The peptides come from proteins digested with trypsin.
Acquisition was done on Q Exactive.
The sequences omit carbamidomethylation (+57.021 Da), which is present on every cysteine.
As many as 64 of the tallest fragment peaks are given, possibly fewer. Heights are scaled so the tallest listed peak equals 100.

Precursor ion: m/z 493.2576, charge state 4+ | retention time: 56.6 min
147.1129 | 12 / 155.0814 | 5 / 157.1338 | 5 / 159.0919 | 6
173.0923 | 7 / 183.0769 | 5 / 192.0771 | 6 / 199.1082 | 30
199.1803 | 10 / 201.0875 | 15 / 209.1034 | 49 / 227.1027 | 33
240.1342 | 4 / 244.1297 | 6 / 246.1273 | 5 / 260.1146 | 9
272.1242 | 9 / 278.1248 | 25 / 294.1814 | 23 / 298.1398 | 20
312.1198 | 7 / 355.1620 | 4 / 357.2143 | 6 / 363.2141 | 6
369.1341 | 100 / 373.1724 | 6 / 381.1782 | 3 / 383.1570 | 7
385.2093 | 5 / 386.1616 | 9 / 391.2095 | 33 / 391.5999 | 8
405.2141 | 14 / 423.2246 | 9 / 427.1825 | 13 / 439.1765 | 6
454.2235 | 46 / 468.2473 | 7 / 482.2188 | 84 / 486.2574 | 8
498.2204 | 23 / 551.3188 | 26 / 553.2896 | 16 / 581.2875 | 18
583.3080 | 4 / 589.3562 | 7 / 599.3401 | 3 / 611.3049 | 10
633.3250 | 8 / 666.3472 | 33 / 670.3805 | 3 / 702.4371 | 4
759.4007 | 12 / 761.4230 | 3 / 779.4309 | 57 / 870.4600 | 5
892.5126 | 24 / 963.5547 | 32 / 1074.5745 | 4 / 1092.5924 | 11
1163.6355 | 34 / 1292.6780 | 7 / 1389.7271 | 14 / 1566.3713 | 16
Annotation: 147.1129 (y1+ +K); 294.1814 (y2+ +F); 423.2246 (y3+ +E); 551.3188 (y4+ +K); 666.3472 (y5+ +D); 779.4309 (y6+ +L); 892.5126 (y7+ +I); 963.5547 (y8+ +A); 1092.5924 (y9+ +E); 1163.6355 (y10+ +A); 1292.6780 (y11+ +E); 1389.7271 (y12+ +P); 209.1034 (b2+ +AH); 369.1341 (b3+ +C); 482.2188 (b4+ +I); 581.2875 (b5+ +V); 405.2141 (y3-H2O+); 761.4230 (y6-H2O+); 1074.5745 (y9-H2O+); 454.2235 (a4+); 553.2896 (a5+); 173.0923 (int EA-CO); 183.0769 (int EA-H2O); 199.1082 (int PE-CO); 201.0875 (int EA); 227.1027 (int PE); 244.1297 (int DK); 272.1242 (int AEA); 298.1398 (int PEA); 355.1620 (int DKE-H2O); 357.2143 (int LDK); 373.1724 (int DKE); 385.2093 (int AEAI); 427.1825 (int PEAE); 486.2574 (int LDKE); 498.2204 (int PEAEA); 611.3049 (int PEAEAI)
Putative peptide: AHCIVPEAEAILDKEFK
Posterior probability: 99%
Next best: none close
Modifications: only the fixed ones
Formula: C88H140N22O27S
Calculated mass: 1968.9979 Da
Error: +1.7 ppm
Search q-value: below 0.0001
Source protein: Flavin-dependent thymidylate synthase (thyX, A0AAE6IWR5)
Residues: 2-18
Measured neutral mass: 1969.001 Da
Order taken from the database: A1-H2